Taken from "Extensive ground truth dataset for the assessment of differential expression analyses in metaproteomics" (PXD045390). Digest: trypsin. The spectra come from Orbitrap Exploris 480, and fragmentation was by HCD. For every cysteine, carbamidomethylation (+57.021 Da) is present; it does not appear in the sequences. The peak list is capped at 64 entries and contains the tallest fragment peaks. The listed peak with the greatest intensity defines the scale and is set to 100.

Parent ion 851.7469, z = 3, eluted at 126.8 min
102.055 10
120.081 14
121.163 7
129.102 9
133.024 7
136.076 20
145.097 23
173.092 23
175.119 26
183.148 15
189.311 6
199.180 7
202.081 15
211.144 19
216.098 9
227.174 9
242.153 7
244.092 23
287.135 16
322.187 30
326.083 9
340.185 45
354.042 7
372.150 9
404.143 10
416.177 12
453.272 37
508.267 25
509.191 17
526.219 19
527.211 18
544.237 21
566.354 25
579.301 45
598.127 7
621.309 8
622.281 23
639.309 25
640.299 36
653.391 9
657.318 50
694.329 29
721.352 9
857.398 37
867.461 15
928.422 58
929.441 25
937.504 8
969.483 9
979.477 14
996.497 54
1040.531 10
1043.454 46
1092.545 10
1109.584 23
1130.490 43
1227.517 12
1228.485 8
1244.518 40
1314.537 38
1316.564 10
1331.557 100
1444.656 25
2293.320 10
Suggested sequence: TANEGALPLELISNSDAYDAWFR
Confidence: 0.99
Chemical formula: C114H169N29O38
Theoretical neutral mass: 2552.2183 Da
Precursor error: +0.2 ppm
Share of listed intensity explained: 86%
Cleavages seen: 19 of 22
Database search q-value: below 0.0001
Observed mass: 2552.219 Da
Order taken from the database: T1-A2, G5-A6, P8-L9
Identified fragments:
102.055 10 immonium E
120.081 14 immonium F
121.163 7 unknown
129.102 9 unknown
133.024 7 unknown
136.076 20 immonium Y
145.097 23 a2
173.092 23 b2
175.119 26 y1
183.148 15 int. LP-CO
189.311 6 unknown
199.180 7 int. LI-CO
202.081 15 int. SN
211.144 19 int. LP
216.098 9 int. NE-CO
227.174 9 int. LI
242.153 7 unknown
244.092 23 int. NE
287.135 16 b3
322.187 30 y2
326.083 9 unknown
340.185 45 int. PLE
354.042 7 unknown
372.150 9 int. ANEG
404.143 10 int. SNSD
416.177 12 b4
453.272 37 int. LPLE
508.267 25 y3
509.191 17 unknown
526.219 19 b6-H2O
527.211 18 b6-NH3
544.237 21 b6
566.354 25 int. PLELI
579.301 45 y4
598.127 7 unknown
621.309 8 unknown
622.281 23 unknown
639.309 25 b7-H2O
640.299 36 b7-NH3
653.391 9 int. PLELIS
657.318 50 b7
694.329 29 y5
721.352 9 unknown
857.398 37 y6
867.461 15 b9
928.422 58 y7
929.441 25 unknown
937.504 8 unknown
969.483 9 unknown
979.477 14 b10-NH3
996.497 54 b10
1040.531 10 unknown
1043.454 46 y8
1092.545 10 b11-NH3
1109.584 23 b11
1130.490 43 y9
1227.517 12 y10-NH3
1228.485 8 unknown
1244.518 40 y10
1314.537 38 y11-NH3
1316.564 10 unknown
1331.557 100 y11
1444.656 25 y12
2293.320 10 unknown